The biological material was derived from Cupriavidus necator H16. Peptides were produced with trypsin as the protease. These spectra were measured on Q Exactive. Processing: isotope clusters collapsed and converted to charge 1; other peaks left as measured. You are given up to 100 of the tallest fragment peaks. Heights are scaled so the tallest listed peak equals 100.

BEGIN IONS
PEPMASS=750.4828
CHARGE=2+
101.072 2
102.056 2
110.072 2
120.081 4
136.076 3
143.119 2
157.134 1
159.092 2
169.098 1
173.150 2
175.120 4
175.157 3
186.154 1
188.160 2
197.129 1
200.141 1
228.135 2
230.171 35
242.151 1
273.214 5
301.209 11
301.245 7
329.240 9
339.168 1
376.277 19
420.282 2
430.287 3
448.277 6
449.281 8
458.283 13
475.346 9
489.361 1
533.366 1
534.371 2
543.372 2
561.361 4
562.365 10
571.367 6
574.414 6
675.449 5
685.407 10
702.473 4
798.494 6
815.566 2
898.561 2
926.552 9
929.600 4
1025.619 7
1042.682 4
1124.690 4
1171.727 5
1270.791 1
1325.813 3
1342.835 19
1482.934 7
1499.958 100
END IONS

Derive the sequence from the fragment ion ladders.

With a charge of 2+, the precursor at m/z 750.4828 amounts to 1498.951 Da as a neutral molecule.

y ladder, read from the C-terminal end, beginning with water plus a proton (19.018):
y1 376.277: +357.259 = K(+229.16)
y2 475.346: +99.069 = V
y3 574.414: +99.068 = V
y4 702.473: +128.059 = Q
y6 929.600: +227.127 = possibly A + R, or L/I + N, or Q + V (order not shown)
y7 1042.682: +113.082 = L/I
y8 1171.727: +129.045 = E
The whole peptide (MH+) lies 328.23 above the last y ion, matching V with the terminal +229.16

From a start of one proton (1.007), the b ions read from the N-terminal end:
b1 329.240: +328.233 = V with the terminal +229.16
b2 458.283: +129.043 = E
b3 571.367: +113.084 = L/I
b4 685.407: +114.040 = N
b5 798.494: +113.087 = L/I
b6 926.552: +128.058 = Q
b7 1025.619: +99.067 = V
b8 1124.690: +99.071 = V
End of the b ladder to MH+ - H2O: 357.26 = K(+229.16)

So the match is (tmt)-VELNLQVVK(tmt), and its mass works out to 1498.949 Da. The ladders do not distinguish L from I.

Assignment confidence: 99%
Ions assigned:
376.277 y1 +K(tmt)
475.346 y2 +V
574.414 y3 +V
702.473 y4 +Q
929.600 y6 +NL
1042.682 y7 +L
1171.727 y8 +E
329.240 b1 +(tmt)-V
458.283 b2 +E
571.367 b3 +L
685.407 b4 +N
798.494 b5 +L
926.552 b6 +Q
1025.619 b7 +V
1124.690 b8 +V
301.245 a1
430.287 a2
543.372 a3
898.561 a6
1499.958 parent
101.072 immonium Q
102.056 immonium E
230.171 cleaved tag